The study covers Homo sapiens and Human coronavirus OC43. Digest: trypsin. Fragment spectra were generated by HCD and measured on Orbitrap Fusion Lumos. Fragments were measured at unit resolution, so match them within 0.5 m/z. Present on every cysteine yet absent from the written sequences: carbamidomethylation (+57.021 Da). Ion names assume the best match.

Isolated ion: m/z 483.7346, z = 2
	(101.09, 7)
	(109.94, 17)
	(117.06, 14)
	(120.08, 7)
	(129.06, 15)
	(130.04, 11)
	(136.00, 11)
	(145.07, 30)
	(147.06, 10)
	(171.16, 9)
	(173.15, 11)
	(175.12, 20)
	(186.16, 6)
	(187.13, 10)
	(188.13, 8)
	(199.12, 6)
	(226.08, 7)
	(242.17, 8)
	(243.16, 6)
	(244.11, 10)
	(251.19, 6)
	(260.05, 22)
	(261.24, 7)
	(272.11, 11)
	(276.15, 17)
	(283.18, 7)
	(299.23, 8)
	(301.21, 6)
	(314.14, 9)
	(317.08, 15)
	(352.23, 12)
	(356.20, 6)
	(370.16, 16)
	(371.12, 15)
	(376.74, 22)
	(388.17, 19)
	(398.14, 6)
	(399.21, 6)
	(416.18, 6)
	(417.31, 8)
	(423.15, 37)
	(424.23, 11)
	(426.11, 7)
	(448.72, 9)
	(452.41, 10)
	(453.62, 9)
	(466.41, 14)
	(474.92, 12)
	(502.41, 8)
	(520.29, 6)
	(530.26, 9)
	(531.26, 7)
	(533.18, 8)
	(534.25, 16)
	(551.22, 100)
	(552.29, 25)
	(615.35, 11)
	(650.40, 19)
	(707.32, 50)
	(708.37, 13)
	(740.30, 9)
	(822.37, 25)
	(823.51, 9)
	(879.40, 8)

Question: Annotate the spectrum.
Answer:
175.12: y1+
276.15: y2+
423.15: y3+
551.22: y4+
650.40: y5+
707.32: y6+
822.37: y7+
879.40: y8+
145.07: b2+
260.05: b3+
317.08: b4+
416.18: b5+
534.25: y4-NH3+
398.14: b5-H2O+
117.06: a2+
388.17: a5+
474.92: precursor-H2O++
120.08: imm(F)
424.23: y3+ 13C
552.29: y4+ 13C
708.37: y6+ 13C
823.51: y7+ 13C

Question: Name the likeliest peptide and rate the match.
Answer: SGDGVQFTR, 0.99

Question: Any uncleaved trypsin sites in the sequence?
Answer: None present.

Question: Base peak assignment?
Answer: The peak at m/z 551.22 is assigned to y4+, which represents the last 4 residues (QFTR), charge 1+.